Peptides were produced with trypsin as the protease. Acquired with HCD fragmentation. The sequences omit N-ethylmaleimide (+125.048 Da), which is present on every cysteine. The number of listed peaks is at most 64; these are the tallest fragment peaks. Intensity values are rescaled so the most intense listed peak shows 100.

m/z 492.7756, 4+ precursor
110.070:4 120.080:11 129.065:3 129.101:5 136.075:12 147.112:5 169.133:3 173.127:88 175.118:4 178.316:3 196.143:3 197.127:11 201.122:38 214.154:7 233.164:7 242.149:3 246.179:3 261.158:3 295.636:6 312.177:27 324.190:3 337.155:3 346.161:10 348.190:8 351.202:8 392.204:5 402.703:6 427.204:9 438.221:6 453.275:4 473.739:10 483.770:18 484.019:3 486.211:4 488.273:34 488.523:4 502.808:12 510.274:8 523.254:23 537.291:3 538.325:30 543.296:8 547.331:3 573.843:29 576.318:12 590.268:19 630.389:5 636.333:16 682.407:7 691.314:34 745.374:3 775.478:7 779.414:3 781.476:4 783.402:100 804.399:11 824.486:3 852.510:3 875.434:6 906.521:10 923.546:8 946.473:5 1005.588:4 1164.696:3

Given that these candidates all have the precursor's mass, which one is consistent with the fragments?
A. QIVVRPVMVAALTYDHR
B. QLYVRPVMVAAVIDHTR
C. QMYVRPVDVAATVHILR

Answer: A
b and y ions with a match: 20 for A, 3 for B and 1 for C.

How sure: 99%
Fragment matches:
- y1, 175.118
- y2, 312.177
- y3, 427.204
- y4, 590.268
- y4++, 295.636
- y5, 691.314
- y5++, 346.161
- y6, 804.399
- y6++, 402.703
- y7, 875.434
- y7++, 438.221
- y8, 946.473
- y8++, 473.739
- y13+++, 510.274
- y14+++, 543.296
- y15+++, 576.318
- b2, 242.149
- b8, 923.546
- b10++, 547.331
- b11, 1164.696
- y5-H2O++, 337.155
- b3-NH3, 324.190
- b7-NH3, 775.478
- b8-NH3, 906.521
- b8-H2O++, 453.275
- b9-NH3, 1005.588
- b9-H2O++, 502.808
- b10-H2O++, 538.325
- b11-H2O++, 573.843
- b12-H2O++, 630.389
- a2, 214.154
- p-H2O++++, 488.273
- p-NH3++++, 488.523
- internal PV-CO, 169.133
- internal PV, 197.127
- imm(H), 110.070
- imm(Y), 136.075